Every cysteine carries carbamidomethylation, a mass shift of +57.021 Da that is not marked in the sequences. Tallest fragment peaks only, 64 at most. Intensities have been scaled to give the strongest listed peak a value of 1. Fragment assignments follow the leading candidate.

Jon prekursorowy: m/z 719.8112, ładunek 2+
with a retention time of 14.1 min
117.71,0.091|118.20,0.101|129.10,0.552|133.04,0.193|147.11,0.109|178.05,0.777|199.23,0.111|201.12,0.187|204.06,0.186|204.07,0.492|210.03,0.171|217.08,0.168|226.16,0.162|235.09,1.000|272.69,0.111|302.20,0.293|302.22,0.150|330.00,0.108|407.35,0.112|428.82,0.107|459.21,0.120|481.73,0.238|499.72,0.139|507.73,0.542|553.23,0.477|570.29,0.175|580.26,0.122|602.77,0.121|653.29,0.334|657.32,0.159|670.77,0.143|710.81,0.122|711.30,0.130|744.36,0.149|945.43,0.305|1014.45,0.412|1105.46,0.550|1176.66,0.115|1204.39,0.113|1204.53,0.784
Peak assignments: [(235.09, "y(2)+"), (1204.53, "b(12)+"), (1105.46, "b(11)+"), (553.23, "b(11)++"), (653.29, "b(13)++"), (945.43, "b(10)+"), (133.04, "immonium C(cam)"), (201.12, "int VT"), (570.29, "b(6)+"), (217.08, "y(2)-H2O+"), (226.16, "b(2)+"), (657.32, "b(7)+"), (744.36, "b(8)+"), (711.30, "p-NH3++"), (602.77, "b(12)++")]
Putative peptide: KPTDGASSSNCVTD, almost certain, 99%
PTMs: only the fixed ones | Error: +2.5 ppm | Share of listed intensity explained: 47% | Cleavages seen: 8 of 13 | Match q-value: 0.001 | Protein match: Nuclear autoantigenic sperm protein (NASP, P49321) | Location: 698-711 | Observed mass: 1437.608 Da | Specificity: one end was not made by the enzyme

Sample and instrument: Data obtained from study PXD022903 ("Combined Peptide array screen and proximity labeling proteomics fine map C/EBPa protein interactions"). organism=Homo sapiens. The sample: strain: NB4; material: cells; genotype: BirA* ligase only (control); extract: neutravidin pulldown of biotinylated proteins; method: BioID, label-free DDA, Q Exactive HF-X. Proteins were proteolysed with trypsin. MS/MS fragmentation: HCD.